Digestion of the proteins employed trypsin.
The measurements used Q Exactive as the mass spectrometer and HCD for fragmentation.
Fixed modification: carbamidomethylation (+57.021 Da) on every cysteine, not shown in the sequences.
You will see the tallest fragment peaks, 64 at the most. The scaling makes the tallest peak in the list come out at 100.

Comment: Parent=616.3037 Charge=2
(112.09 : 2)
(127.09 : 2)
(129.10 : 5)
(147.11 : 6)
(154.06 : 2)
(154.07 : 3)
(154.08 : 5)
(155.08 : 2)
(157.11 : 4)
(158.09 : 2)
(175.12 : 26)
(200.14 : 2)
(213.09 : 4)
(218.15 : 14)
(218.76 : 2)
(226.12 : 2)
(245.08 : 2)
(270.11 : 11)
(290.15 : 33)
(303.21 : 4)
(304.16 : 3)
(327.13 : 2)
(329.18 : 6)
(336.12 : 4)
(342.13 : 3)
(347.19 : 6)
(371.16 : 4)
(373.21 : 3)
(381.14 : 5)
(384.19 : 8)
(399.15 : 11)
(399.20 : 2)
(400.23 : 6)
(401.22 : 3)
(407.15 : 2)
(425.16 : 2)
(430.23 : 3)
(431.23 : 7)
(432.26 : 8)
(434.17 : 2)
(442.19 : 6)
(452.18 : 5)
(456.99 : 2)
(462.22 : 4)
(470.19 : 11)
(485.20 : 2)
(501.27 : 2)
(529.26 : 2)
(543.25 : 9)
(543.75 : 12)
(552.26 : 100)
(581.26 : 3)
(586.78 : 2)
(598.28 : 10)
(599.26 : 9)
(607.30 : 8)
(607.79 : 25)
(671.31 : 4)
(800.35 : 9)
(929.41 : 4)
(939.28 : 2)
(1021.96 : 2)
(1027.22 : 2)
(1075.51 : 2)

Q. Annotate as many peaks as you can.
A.
immonium R-NH3	112.09
y1-H2O	129.10
y1	147.11
y2	303.21
y3	432.26
y8-H2O++	529.26
b8++	543.25
precursor-H2O++	607.30
precursor-NH3++	607.79
b5	671.31
b6	800.35
b7	929.41
y8	1075.51

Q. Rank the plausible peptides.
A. RQQEEEERK
Est. probability: 0.98
Other contenders: none in contention